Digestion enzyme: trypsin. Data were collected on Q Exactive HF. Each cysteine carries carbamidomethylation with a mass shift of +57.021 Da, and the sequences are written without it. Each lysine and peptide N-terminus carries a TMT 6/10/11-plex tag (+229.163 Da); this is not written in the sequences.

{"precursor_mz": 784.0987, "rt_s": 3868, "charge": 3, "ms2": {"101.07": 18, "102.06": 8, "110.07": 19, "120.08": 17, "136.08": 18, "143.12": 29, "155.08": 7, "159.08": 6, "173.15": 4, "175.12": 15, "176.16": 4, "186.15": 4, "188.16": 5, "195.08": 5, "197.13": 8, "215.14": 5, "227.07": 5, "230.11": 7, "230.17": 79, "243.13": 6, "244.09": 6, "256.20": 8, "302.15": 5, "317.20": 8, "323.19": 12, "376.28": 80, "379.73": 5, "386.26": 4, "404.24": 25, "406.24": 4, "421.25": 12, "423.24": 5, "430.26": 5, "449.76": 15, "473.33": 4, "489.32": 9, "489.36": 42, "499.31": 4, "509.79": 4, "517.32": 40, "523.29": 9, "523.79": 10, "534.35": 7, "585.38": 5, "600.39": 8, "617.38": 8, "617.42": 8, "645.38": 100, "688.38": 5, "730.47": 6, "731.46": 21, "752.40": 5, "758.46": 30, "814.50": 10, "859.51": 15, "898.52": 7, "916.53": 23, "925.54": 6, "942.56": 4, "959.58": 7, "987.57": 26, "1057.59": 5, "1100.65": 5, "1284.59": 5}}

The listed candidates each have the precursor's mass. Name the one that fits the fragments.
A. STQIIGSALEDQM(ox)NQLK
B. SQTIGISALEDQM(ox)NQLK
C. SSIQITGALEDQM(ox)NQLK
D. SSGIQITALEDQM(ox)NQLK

Answer: C

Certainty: 99%
Fragment matches:
101.07 imm Q
102.06 imm E
159.08 internal TG
197.13 internal IT-H2O
215.14 internal IT
230.11 internal TGA
230.17 cleaved tag
243.13 internal LE
244.09 internal DQ
317.20 b1
376.28 y1
404.24 b2
489.32 a3
489.36 y2
499.31 b3-H2O
517.32 b3
600.39 y3-NH3
617.38 a4
617.42 y3
645.38 b4
730.47 a5
731.46 y4
758.46 b5
814.50 y5-CH4SO
859.51 b6
898.52 b7-H2O
916.53 b7
942.56 y6-CH4SO
959.58 a8
987.57 b8
1057.59 y7-CH4SO
1100.65 b9